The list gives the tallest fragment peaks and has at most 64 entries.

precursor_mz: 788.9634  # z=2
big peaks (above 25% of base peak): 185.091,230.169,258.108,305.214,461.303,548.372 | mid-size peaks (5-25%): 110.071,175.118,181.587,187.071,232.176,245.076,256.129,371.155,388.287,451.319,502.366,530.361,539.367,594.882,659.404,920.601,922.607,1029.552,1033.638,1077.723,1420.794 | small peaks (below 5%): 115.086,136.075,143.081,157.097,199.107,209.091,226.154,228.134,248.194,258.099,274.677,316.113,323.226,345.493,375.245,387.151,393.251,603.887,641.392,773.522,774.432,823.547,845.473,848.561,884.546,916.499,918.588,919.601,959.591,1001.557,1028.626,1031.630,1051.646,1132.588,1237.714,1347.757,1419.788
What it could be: {"[Acetyl]-AAADEPK[TMTpro]PK[TMTpro]": "99%"}
Chemical formula: C58[13C]14H119N13[15N]4O21 | Precursor mass error: +0.3 ppm | Explained intensity: 54% | Cleavages seen: 6 of 8 | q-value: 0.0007 | Measured neutral mass: 1575.912 Da | Residues whose order the peaks leave open: A1-A2, P6-K7
Fragment annotation:
- 157.10: a2
- 185.09: b2
- 228.13: a3
- 256.13: b3
- 258.11: int(AAD)
- 305.21: cleaved tag
- 316.11: int(ADE)
- 371.16: b4
- 387.15: int(AADE)
- 451.32: y1
- 530.36: y2-H2O
- 539.37: y4^2+
- 548.37: y2
- 594.88: y5-H2O^2+
- 603.89: y5^2+
- 641.39: int(EPK[TMTpro]-H2O)
- 659.40: int(EPK[TMTpro])
- 774.43: int(DEPK[TMTpro])
- 1001.56: a7
- 1029.55: b7
- 1077.72: y4

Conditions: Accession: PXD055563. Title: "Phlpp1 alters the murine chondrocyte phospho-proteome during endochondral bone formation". Source organism: Mus musculus. The sample: material: chondrocytes; extract: total protein (unenriched); fraction: 09. Digestion: trypsin. Tandem mass spectra were obtained on Orbitrap Fusion Lumos.